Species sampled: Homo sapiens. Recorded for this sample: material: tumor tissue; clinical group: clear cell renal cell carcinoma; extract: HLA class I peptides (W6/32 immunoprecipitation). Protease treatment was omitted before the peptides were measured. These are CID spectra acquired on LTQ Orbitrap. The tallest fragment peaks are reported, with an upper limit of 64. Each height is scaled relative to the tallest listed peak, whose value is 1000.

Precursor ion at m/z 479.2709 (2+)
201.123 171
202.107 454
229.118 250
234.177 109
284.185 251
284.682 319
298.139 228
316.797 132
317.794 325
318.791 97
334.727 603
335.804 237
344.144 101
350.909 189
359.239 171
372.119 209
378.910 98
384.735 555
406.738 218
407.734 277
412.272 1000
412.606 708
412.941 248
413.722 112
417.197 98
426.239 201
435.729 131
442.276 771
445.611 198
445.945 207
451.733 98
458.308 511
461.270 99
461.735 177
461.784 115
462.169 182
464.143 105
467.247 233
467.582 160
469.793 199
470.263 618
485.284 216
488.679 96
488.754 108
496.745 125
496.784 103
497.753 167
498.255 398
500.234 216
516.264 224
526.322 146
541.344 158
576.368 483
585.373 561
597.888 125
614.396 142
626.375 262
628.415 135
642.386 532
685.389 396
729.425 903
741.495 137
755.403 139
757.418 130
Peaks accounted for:
359.239  y3 +RAL
458.308  y4 +V
614.396  y6 +GV
729.425  y7 +D
229.118  b2 +VE
344.144  b3 +D
500.234  b5 +GV
755.403  b7 +VR
413.722  b8^2 +A
201.123  a2
470.263  precursor-18^2
Top hit: VEDGVVRAL
Confidence: confident, 99%
Modified residues: none
Calculated mass: 956.5291 Da
Mass error: -1.9 ppm
Bonds covered: 6 of 8
Protein: Dihydropyrimidinase (DPYS, Q14117)
Location: 27-35
Taxon: Homo sapiens
Precursor neutral mass: 956.527 Da
Residues the ladder does not order: V1-E2, G4-V5
Likely interfering peptide: DSITVPVAR (2+, m/z 479.27): b4 417.197, y4 442.276, b5 516.264, y5 541.344